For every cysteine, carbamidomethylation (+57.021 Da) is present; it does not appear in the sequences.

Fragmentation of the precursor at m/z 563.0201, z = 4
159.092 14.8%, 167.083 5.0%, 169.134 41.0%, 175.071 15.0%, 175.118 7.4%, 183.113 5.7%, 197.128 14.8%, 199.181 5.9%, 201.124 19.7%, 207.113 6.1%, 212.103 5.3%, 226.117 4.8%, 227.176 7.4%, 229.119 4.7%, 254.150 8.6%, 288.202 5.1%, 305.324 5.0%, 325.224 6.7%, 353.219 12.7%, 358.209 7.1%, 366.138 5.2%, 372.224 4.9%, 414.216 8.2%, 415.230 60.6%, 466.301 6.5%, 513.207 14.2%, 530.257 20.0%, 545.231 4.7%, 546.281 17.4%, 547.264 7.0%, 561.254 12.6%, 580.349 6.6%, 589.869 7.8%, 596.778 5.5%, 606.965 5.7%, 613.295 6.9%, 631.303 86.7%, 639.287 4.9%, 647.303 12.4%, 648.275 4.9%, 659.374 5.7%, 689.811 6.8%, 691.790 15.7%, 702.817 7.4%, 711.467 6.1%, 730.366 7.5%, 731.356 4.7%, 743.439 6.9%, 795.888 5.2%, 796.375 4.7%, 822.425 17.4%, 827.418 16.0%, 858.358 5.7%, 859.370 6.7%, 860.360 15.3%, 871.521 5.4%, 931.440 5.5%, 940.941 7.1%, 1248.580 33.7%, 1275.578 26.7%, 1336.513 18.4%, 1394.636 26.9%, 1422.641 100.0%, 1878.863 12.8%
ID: SSPVGVINLSEATEPVTDGPNK, carrying a calcium ion in place of two protons (+37.947 Da) at an undetermined site (40%)
Precursor neutral mass: 2248.051 Da
Assigned peaks:
169.134: int PV-CO
175.071: b2
183.113: int LS-H2O
197.128: int PV
201.124: int LS
212.103: int PN
254.150: int PVG
353.219: int PVGV
358.209: y3
414.216: y8++
415.230: y4
466.301: int PVGVI
530.257: y5
613.295: y6-H2O
631.303: y6
648.275: y12++
691.790: y13++
730.366: y7
827.418: y8
1275.578: b13-H2O
1422.641: b14
1878.863: y18

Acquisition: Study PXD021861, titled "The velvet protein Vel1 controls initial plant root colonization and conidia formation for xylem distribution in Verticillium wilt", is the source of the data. Sample species: Verticillium dahliae JR2. Experimental condition: strain: JR2; material: mycelium; medium: potato dextrose medium; time: 72 h growth; extract: GFP-Trap affinity pull-down. Protein digestion was performed with trypsin. Data acquired on Q Exactive HF. The software merged each recognised isotope cluster into one peak at charge 1.